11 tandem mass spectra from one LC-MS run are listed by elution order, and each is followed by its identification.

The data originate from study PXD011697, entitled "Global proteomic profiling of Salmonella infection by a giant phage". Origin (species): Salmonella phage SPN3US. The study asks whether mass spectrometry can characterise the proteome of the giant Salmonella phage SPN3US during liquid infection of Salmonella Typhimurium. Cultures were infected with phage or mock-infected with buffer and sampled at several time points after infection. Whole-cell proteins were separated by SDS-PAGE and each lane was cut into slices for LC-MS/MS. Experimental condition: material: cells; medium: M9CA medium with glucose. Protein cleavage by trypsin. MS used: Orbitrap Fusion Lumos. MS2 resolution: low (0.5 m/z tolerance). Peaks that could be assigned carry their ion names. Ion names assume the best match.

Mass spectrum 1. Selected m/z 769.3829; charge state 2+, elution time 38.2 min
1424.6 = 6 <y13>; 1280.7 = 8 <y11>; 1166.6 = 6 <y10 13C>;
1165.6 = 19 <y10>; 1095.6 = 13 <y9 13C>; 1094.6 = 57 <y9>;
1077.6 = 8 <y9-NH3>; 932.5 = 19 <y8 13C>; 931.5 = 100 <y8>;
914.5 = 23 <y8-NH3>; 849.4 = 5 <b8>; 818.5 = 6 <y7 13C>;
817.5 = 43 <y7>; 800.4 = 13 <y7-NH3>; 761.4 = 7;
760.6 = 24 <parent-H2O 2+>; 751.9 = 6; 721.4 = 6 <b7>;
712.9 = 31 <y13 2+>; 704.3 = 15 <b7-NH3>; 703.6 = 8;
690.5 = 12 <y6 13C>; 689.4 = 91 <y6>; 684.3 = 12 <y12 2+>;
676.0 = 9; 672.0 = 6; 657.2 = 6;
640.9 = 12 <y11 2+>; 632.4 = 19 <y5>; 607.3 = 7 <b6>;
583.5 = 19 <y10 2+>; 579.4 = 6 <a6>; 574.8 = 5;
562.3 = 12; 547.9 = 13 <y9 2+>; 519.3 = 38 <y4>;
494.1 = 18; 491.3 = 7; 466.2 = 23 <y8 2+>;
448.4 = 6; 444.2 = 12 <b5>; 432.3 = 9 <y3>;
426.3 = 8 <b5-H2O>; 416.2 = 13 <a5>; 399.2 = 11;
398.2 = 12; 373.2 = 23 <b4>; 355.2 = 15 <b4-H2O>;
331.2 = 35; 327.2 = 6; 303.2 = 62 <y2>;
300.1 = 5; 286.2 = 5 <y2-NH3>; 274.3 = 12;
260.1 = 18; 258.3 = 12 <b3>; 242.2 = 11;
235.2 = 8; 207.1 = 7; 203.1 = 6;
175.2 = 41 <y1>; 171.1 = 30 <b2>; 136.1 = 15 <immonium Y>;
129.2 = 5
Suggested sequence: IGSDAYNQGLSEKR
Match confidence: 99%
PTMs: none | Backbone bonds with an ion: 13 of 13

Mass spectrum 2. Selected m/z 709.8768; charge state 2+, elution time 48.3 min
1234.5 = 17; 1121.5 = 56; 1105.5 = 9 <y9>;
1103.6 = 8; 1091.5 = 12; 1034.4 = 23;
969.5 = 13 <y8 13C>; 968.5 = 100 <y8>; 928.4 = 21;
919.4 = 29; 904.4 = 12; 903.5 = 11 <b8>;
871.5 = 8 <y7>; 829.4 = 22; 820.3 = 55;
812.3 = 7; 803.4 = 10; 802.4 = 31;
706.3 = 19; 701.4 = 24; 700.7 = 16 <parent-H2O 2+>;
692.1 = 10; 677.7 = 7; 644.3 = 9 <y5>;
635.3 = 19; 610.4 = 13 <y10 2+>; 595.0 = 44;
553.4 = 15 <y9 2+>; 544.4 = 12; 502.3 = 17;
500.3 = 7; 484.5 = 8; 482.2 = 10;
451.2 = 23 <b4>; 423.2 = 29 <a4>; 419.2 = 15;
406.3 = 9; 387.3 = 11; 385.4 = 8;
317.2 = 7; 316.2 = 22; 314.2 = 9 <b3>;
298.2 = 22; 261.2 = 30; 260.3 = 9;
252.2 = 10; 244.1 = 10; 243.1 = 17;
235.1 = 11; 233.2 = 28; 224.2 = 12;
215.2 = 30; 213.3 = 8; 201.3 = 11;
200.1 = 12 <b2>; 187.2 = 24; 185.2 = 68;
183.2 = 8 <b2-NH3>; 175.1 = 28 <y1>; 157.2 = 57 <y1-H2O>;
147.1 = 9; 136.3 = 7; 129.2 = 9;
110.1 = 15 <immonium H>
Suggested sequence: AQNHPNIQVLER
Match confidence: 99%
PTMs: none | Backbone bonds with an ion: 7 of 11

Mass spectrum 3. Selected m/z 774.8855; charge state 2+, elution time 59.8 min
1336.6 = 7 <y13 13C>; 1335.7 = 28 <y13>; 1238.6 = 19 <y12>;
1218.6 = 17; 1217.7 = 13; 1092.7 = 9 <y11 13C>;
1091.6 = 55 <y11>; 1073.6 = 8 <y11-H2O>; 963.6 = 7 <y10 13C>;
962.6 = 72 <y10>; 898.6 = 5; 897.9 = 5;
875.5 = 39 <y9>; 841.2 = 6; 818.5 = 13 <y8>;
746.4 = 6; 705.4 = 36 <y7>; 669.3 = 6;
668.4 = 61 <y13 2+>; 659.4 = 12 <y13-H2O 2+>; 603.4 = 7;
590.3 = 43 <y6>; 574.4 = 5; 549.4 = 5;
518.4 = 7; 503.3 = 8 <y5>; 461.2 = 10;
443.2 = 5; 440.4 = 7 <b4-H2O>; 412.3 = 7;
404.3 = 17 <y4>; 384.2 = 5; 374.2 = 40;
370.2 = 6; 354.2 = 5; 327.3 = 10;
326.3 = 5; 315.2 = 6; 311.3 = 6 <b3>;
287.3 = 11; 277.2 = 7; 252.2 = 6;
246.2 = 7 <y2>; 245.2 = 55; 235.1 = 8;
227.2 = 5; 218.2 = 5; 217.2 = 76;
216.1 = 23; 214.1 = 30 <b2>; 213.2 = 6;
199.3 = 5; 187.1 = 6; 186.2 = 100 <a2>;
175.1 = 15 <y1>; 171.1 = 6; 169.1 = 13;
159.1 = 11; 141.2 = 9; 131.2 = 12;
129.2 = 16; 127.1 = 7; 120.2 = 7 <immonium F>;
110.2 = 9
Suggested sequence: NVPFESGIDSVGTAR
Match confidence: 99%
PTMs: none | Backbone bonds with an ion: 12 of 14

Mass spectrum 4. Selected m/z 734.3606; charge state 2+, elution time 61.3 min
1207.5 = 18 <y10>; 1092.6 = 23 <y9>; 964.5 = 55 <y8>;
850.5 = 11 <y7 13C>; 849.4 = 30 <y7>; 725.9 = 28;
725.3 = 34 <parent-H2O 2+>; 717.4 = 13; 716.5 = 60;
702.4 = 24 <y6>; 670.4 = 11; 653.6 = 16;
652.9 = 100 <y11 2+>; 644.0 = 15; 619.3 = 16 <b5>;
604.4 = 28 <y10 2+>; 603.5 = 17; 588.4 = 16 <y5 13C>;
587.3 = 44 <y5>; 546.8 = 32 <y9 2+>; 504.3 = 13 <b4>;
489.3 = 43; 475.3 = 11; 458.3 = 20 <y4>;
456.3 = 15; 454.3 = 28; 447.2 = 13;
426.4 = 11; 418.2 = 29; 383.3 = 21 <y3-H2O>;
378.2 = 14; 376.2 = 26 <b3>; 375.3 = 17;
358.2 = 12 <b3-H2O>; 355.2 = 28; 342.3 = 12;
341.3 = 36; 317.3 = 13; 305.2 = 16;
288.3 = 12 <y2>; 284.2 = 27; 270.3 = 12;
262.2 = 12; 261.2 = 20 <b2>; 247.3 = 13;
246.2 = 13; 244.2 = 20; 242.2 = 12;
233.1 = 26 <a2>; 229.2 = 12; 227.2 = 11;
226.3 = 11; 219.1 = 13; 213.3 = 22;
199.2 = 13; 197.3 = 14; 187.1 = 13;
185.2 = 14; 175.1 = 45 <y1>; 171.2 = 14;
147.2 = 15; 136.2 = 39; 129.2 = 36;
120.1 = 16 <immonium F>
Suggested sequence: YPDKDFDEGLLR
Match confidence: 99%
PTMs: none | Backbone bonds with an ion: 10 of 11

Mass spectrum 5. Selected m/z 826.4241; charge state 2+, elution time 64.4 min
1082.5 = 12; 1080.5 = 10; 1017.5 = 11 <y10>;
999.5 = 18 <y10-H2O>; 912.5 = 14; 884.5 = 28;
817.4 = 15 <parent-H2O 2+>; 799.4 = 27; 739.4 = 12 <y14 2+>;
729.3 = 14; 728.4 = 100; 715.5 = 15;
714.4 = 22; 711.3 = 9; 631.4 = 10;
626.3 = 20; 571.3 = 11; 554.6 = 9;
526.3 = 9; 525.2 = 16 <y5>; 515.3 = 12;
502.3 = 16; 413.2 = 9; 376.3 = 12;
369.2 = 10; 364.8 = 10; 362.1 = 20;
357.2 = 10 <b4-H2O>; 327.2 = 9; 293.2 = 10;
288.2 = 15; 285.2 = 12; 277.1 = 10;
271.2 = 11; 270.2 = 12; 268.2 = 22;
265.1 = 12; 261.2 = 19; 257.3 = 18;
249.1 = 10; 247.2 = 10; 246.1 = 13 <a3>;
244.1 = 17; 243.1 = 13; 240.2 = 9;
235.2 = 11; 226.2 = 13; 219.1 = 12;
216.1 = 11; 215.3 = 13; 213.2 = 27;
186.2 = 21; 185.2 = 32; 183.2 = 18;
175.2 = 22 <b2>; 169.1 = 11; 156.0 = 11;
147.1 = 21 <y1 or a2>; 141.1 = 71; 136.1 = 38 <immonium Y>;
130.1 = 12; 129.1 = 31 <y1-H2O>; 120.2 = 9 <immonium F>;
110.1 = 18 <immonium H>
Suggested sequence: SSVTLFGSANYLGAHK
Match confidence: 90%
PTMs: none | Backbone bonds with an ion: 3 of 15

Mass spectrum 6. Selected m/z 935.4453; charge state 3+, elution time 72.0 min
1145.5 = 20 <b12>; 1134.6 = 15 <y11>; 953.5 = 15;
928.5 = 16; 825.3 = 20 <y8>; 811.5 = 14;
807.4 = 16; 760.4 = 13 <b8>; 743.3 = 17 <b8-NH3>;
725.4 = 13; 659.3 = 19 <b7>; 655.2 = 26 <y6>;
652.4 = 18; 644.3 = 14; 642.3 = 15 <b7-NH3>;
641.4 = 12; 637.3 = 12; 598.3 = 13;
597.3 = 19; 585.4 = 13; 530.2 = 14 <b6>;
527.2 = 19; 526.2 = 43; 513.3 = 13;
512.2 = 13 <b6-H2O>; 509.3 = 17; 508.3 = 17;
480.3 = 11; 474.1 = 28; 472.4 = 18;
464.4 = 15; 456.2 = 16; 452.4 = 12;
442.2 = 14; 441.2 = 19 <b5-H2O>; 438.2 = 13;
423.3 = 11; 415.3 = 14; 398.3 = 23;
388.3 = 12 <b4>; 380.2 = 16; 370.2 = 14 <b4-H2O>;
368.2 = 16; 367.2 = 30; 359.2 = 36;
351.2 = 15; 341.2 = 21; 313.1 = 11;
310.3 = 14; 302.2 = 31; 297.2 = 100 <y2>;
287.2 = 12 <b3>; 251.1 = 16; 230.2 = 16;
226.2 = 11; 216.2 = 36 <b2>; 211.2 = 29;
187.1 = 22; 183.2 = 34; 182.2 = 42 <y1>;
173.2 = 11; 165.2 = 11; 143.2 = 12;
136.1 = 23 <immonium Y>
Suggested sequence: NTATAAETSVQAPAQTQPIVGIGDGEDY
Match confidence: 90%
PTMs: none | Backbone bonds with an ion: 12 of 27

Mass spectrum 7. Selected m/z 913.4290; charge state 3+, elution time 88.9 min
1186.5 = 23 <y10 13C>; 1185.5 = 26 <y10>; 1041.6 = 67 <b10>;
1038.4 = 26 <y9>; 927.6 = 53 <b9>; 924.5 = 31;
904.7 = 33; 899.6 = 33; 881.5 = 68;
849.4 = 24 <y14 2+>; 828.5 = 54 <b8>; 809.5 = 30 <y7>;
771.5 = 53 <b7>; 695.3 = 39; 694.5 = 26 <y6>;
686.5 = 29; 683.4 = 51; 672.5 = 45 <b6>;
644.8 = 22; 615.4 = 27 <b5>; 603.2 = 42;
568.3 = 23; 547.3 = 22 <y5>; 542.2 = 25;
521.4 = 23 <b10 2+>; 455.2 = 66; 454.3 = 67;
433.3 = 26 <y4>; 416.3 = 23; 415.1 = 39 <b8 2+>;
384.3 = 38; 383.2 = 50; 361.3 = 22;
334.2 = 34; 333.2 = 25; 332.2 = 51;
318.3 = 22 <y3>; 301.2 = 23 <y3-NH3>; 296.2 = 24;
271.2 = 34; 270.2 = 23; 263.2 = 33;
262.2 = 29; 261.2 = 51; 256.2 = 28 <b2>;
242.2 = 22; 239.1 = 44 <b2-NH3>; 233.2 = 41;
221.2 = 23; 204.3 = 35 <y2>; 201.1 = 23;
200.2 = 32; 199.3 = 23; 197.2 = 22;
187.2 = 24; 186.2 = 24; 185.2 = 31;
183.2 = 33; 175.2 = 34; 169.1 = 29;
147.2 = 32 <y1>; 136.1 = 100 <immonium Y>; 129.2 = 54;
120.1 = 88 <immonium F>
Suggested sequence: VRPYVGVGVNYTTFFDNDFNDNGK
Match confidence: 99%
PTMs: none | Backbone bonds with an ion: 16 of 23

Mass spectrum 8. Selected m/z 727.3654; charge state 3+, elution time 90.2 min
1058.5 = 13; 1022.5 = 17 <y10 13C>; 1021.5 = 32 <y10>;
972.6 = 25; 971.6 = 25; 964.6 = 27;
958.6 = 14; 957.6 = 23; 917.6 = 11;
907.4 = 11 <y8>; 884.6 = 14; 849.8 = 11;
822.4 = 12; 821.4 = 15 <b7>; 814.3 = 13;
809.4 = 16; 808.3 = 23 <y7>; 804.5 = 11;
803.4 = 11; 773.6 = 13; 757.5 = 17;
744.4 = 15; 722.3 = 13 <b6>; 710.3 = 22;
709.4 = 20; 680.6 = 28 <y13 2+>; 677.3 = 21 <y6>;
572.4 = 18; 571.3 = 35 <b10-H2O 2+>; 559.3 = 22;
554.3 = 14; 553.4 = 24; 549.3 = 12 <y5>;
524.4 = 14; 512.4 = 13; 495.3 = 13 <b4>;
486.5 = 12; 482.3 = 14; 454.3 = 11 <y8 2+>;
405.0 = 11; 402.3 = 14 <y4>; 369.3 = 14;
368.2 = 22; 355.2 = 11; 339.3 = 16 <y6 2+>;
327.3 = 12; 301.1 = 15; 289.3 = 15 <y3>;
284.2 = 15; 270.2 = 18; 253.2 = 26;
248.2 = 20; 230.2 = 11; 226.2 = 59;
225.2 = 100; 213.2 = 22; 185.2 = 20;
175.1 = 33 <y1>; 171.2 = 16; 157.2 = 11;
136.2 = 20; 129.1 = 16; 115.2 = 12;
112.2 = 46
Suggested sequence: YTTEINVPQIGGVMQM(ox)LGGR
Match confidence: 98%
PTMs: oxidation on M16 | Backbone bonds with an ion: 11 of 19

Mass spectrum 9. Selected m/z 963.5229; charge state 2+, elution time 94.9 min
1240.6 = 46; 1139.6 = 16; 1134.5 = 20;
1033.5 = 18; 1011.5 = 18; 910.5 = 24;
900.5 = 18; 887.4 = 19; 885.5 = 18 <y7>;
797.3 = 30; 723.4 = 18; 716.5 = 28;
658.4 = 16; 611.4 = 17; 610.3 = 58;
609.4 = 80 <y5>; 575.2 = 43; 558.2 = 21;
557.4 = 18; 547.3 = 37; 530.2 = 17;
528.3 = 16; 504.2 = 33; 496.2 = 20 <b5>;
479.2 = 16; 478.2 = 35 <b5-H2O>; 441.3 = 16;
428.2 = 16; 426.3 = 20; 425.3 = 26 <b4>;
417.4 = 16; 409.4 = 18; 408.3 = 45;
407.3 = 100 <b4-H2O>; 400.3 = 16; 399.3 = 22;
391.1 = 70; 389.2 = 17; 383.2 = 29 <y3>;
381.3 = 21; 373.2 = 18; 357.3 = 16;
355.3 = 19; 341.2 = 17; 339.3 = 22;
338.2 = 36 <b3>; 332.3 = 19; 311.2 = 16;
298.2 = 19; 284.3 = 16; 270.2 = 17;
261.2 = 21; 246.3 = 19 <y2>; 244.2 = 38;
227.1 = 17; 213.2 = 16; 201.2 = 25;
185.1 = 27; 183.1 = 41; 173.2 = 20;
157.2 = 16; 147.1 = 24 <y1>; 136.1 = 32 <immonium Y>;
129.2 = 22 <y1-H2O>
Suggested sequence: (pyro)-QIISAPSLTFYLPEHVK
Match confidence: 99%
PTMs: cyclisation to pyroglutamate on the N-terminus | Backbone bonds with an ion: 8 of 16

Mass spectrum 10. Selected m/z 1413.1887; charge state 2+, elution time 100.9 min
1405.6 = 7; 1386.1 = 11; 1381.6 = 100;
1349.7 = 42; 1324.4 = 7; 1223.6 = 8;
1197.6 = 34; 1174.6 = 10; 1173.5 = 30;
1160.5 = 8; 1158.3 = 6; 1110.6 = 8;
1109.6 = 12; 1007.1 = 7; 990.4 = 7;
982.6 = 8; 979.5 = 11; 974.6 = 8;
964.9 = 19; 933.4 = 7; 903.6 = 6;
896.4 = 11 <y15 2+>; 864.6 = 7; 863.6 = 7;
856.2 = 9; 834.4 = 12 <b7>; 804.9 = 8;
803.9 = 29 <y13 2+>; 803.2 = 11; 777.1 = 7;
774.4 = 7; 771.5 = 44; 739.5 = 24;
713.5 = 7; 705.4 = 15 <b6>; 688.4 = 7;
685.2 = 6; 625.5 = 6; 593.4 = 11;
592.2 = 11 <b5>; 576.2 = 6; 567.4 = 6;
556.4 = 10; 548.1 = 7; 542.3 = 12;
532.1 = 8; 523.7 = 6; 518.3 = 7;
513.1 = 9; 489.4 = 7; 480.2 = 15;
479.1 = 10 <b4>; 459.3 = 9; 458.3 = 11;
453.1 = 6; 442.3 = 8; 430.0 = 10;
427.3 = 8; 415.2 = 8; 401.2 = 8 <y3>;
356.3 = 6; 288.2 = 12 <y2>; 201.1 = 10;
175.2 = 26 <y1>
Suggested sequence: DYAELLESIADRPDAEM(ox)LQTM(ox)LLR
Match confidence: 90%
PTMs: oxidation on M17 and oxidation on M21 | Backbone bonds with an ion: 9 of 23

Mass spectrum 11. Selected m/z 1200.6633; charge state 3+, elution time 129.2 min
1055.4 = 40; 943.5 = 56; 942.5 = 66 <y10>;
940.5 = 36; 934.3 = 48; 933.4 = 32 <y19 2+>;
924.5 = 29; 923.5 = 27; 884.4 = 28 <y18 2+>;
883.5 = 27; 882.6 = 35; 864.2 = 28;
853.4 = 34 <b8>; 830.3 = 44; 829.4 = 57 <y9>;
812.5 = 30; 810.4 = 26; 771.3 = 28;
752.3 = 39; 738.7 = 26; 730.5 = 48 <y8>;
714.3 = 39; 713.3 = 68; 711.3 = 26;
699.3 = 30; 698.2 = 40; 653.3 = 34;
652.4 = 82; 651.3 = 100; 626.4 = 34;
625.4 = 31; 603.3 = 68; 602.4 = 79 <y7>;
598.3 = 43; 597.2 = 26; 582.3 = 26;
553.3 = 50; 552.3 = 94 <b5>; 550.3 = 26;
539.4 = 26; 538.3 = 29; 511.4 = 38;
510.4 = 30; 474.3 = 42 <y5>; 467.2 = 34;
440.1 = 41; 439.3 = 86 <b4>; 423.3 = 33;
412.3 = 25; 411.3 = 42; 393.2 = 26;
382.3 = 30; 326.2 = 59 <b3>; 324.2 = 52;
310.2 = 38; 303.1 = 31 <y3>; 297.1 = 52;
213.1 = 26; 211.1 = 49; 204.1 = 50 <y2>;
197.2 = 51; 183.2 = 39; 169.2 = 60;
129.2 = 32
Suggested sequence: IDPILVSDPAQVATMLAPVLTGNDLILVQGAGNVGK
Match confidence: 90%
PTMs: none | Backbone bonds with an ion: 13 of 35